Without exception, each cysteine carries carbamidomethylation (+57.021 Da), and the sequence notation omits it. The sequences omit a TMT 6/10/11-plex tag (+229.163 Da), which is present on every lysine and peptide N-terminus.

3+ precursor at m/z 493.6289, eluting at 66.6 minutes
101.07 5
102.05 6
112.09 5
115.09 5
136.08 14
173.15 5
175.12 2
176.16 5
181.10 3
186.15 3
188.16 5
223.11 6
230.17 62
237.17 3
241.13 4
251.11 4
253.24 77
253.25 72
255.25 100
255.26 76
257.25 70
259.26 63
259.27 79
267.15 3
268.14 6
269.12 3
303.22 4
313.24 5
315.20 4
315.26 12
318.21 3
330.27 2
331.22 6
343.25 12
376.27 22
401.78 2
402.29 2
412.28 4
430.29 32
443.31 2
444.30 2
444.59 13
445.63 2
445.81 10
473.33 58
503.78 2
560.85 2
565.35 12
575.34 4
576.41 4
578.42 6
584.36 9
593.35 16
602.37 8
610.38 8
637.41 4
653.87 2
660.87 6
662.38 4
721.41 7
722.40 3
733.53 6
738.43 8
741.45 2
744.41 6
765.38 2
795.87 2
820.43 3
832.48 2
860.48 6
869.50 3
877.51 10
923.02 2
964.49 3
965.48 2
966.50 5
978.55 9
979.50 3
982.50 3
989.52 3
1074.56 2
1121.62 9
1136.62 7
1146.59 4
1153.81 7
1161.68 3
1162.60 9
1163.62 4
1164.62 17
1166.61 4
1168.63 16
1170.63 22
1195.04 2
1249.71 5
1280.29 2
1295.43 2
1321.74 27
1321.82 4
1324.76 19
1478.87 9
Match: ISYQREPK
Conf.: secure
Observed mass: 1477.865 Da
Peak labels: whole tag (230.17) | y2 (473.33) | b2 (430.29) | y1 (376.27) | b3 (593.35) | Y immonium (136.08) | b1 (343.25) | a3 (565.35) | a1 (315.26) | b5 (877.51) | parent (1478.87) | y3-18 (584.36) | y3 (602.37) | b4 (721.41) | y7 (1136.62) | E immonium (102.05) | b5-17 (860.48) | Q immonium (101.07) | R-17 immonium (112.09) | b2-18 (412.28) | b3-18 (575.34) | y2(2+) (237.17) | y5-17 (869.50) | b6-17 (989.52) | y4-17 (741.45) | a2 (402.29) | b6(2+) (503.78)

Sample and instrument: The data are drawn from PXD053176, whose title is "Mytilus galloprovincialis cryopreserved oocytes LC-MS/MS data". The sample was prepared from Mytilus galloprovincialis. Sample conditions: material: oocytes; multiplexed conditions: seawater control, DMSO 1.5 M, ethylene glycol 1.5 M, each cryoprotectant with flash freezing or monitored slow freezing; fraction: 5. The protease used was trypsin. The mass spectrometer used for acquisition was LTQ Orbitrap Elite.